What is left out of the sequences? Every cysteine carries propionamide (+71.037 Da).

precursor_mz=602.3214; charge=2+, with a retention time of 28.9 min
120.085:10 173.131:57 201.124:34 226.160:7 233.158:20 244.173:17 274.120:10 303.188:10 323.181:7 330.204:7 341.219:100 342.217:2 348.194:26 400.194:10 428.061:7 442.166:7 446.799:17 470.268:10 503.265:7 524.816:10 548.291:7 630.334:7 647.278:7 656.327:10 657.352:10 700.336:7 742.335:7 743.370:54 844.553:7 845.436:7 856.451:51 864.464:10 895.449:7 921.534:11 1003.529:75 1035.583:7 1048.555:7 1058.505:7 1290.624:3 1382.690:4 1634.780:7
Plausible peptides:
* SIFLSWEPPK 99%
Molecular formula: C59H86N12O15
Calculated mass: 1202.6336 Da
Intensity explained: 64%
Cleavages seen: 6 of 9
Taxon: Dicentrarchus labrax
Peak identities: 341.219 -> y3, 1003.529 -> y8, 173.131 -> a2, 743.370 -> y6, 856.451 -> y7, 201.124 -> b2, 348.194 -> b3, 656.327 -> y5, 274.120 -> internal SW, 470.268 -> y4, 845.436 -> b7-H2O

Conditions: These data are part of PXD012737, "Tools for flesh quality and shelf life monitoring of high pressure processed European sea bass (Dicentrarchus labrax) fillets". The sample originates from Dicentrarchus labrax. Sample details: run type: pooled QC. Proteolysis: trypsin. Mass spectrometer: TripleTOF 5600.